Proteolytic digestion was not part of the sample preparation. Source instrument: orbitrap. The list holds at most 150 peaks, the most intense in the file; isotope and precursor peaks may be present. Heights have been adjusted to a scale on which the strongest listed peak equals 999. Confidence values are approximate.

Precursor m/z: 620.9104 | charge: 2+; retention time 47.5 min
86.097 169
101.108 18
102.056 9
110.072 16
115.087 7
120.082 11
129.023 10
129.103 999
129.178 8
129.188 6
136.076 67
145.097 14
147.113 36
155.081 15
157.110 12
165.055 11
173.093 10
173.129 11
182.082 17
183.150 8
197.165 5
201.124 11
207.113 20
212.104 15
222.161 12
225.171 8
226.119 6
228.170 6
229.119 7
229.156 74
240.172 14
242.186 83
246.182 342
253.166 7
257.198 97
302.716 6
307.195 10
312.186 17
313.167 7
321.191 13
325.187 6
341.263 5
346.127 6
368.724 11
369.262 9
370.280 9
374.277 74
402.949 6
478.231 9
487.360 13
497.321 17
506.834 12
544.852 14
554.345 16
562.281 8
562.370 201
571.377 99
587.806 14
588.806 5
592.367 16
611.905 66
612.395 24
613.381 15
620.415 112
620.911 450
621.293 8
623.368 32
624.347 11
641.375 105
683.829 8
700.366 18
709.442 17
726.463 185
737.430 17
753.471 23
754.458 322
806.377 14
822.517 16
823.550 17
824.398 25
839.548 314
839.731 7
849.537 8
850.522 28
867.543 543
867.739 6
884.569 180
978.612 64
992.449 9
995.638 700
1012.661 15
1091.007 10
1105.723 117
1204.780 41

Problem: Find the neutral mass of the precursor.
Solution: The neutral mass is 1239.806 Da, from (m/z − 1.00728) × 2.

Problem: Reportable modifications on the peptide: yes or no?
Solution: No modifications to list.

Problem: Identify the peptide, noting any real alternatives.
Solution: RLVQGSILKKV
P(correct): 0.99

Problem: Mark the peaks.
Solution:
995.638 b9
867.543 b8
620.911 p²⁺
246.182 y2
754.458 b7
839.548 a8
562.370 b10²⁺
726.463 a7
86.097 Imm-L/I
1105.723 b10-H2O
641.375 b6
257.198 internal KK
242.186 internal LK
374.277 y3
229.156 y2-NH3
611.905 p-H2O²⁺
978.612 b9-NH3
623.368 b6-H2O
850.522 b8-NH3
612.395 p-NH3²⁺
101.108 Imm-K
497.321 b4
737.430 b7-NH3
312.186 b6-H2O²⁺
554.345 b5
613.381 a6
321.191 b6²⁺
487.360 y4
368.724 b7-H2O²⁺
173.129 internal SI-CO
624.347 b6-NH3
201.124 internal SI
370.280 internal LKK
369.262 b3
849.537 b8-H2O
253.166 b2-NH3
228.170 y2-H2O
341.263 a3

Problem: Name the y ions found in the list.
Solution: y2, y3 and y4.

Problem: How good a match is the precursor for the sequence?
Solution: Error in ppm: +2.9 (calculated m/z 620.9086).

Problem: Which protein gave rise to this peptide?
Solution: Proliferating cell nuclear antigen (PCNA, P12004), residues 5 to 15.